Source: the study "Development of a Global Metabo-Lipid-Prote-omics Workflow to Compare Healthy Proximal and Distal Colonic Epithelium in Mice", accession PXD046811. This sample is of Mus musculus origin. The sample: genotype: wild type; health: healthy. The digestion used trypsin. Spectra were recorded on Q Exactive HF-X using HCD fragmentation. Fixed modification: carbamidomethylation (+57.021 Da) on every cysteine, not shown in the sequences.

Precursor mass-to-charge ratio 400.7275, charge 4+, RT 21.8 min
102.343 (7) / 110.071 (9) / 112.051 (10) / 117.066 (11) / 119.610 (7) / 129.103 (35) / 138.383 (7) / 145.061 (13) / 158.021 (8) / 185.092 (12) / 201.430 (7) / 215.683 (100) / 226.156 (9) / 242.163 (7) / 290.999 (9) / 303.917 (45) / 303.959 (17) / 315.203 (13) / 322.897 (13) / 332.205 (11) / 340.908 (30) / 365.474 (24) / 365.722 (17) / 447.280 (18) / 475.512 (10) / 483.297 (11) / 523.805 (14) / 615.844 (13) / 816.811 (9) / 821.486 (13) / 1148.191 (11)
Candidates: {"GSPKPSPQPSPKPAPK": "high, 90%"}
Mods: none
Theoretical neutral mass: 1598.8780 Da
Precursor mass error: +1.8 ppm
Cleavages seen: 5 of 15
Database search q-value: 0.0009
Taxon: Mus musculus
Observed mass: 1598.881 Da
Peaks accounted for: 315.203 (y3); 821.486 (y8); 523.805 (y10++); 615.844 (y12++); 145.061 (b2); 129.103 (y1-H2O); 226.156 (y2-H2O); 117.066 (a2)